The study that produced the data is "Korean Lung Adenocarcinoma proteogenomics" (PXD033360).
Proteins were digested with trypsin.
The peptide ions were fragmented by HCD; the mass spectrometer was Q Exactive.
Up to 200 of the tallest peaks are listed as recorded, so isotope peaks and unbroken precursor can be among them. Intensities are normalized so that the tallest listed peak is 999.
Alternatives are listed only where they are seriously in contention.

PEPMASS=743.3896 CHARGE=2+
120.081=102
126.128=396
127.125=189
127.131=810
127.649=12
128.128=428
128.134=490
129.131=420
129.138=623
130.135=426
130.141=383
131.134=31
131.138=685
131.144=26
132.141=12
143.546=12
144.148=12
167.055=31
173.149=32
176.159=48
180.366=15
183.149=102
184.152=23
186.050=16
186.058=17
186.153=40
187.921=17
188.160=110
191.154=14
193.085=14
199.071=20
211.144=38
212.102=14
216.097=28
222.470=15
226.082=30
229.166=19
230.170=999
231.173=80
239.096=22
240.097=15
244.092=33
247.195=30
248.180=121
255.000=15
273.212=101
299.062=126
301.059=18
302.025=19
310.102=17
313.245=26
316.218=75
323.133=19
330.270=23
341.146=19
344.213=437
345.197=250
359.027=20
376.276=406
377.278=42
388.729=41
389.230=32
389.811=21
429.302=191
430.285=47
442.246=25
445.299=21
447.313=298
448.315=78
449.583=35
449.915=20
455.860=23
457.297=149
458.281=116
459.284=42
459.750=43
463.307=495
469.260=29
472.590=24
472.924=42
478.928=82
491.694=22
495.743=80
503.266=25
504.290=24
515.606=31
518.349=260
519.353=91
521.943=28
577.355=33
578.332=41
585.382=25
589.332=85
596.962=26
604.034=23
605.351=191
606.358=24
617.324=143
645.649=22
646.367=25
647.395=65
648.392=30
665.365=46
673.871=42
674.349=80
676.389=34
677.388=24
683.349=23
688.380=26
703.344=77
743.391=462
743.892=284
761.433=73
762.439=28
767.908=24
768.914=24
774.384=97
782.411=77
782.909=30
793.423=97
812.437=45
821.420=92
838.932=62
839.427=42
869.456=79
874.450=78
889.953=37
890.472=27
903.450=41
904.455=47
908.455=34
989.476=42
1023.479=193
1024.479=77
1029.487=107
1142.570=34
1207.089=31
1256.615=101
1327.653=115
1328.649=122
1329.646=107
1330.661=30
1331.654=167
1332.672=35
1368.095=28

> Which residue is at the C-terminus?
Residue: lysine (K).

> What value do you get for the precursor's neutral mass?
1484.765 Da, obtained as 2 × (m/z − 1.00728).

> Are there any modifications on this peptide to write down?
Modified: yes (a TMT 6/10/11-plex tag on the N-terminus, carbamidomethylation on C3 and a TMT 6/10/11-plex tag on K9).

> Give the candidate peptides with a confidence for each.
#1 [+229.1629]-NLC[+57.0215]GFSDSK[+229.1629] | 99%

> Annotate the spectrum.
230.170 intact tag, 127.131 tag reporter, 131.138 tag reporter, 129.138 tag reporter, 463.307 y2, 128.134 tag reporter, 743.391 precursor^2, 344.213 b1, 128.128 tag reporter, 130.135 tag reporter, 129.131 tag reporter, 376.276 y1, 126.128 tag reporter, 130.141 tag reporter, 743.892 precursor^2+i, 1023.479 b7, 429.302 a2, 127.125 tag reporter, 457.297 b2, 617.324 b3, 1029.487 y7, 120.081 imm F, 793.423 a5, 821.420 b5, 589.332 a3, 674.349 b4, 231.173 intact tag+i, 869.456 y6, 1024.479 b7+i, 316.218 a1, 665.365 y4, 812.437 y5, 377.278 y1+i, 578.332 y3, 1142.570 y8, 908.455 b6, 131.134 tag reporter, 131.144 tag reporter, 445.299 y2-H2O, 132.141 tag reporter+i

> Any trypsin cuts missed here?
No missed sites.

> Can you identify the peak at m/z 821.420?
Peak at m/z 821.420, assigned b5: the first 5 residues (NLCGF), charge 1+.

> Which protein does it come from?
Nipped-B-like protein (NIPBL, Q6KC79), residues 2555 to 2563.

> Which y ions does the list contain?
y1, y2, y3, y4, y5, y6, y7 and y8.